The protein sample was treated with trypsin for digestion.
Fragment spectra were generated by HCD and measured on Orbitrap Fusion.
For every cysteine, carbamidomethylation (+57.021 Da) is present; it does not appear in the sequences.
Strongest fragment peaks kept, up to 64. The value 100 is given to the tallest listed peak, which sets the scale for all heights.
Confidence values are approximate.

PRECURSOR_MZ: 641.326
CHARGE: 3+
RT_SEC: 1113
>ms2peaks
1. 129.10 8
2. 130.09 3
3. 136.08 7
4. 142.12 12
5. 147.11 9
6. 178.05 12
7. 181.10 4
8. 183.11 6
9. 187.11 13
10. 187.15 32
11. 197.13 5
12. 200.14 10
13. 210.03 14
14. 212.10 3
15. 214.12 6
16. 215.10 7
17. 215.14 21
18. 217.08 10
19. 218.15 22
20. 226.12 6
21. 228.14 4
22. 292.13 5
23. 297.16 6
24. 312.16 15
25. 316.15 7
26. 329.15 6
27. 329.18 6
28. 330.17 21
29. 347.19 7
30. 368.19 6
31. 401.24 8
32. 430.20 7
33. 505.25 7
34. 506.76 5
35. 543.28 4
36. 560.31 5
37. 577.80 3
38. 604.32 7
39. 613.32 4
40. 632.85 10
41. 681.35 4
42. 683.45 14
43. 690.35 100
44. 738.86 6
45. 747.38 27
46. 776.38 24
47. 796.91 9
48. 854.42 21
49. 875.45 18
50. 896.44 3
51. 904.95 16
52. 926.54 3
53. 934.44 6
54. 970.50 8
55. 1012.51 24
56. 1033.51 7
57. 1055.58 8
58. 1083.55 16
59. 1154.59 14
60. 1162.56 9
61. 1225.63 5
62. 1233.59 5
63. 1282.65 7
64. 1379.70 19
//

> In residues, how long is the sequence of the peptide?
A total of 19 residues.

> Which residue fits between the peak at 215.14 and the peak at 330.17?
The gap comes to 115.03. The residue that fits is aspartate (D), residue mass 115.03.

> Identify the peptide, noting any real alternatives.
* ITDVNPGAAAHVSENVEAK, 0.99

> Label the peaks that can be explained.
129.10,y1-H2O
130.09,y1-NH3
147.11,y1
187.11,internal VS
187.15,a2
197.13,b2-H2O
200.14,y2-H2O
212.10,internal NP
214.12,internal VN
215.10,internal DV
215.14,b2
217.08,internal TD
218.15,y2
226.12,internal PGA
297.16,internal PGAA
312.16,b3-H2O
316.15,internal TDV
329.15,internal DVN
329.18,y3-H2O
330.17,b3
347.19,y3
368.19,internal VNPG
430.20,internal TDVN
505.25,internal PGAAAH
506.76,y9^2
543.28,b5
560.31,y5
577.80,y11^2
613.32,y12^2
681.35,y14-H2O^2
690.35,y14^2
738.86,b15^2
747.38,y15^2
776.38,y7
796.91,y16^2
854.42,y17^2
875.45,y8
896.44,y18-NH3^2
904.95,y18^2
1012.51,y9
1083.55,y10
1154.59,y11
1225.63,y12
1282.65,y13
1379.70,y14

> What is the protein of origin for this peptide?
Leucine dehydrogenase (leuDH, Q1PXL6, Kuenenia stuttgartiensis), residues 197 to 215.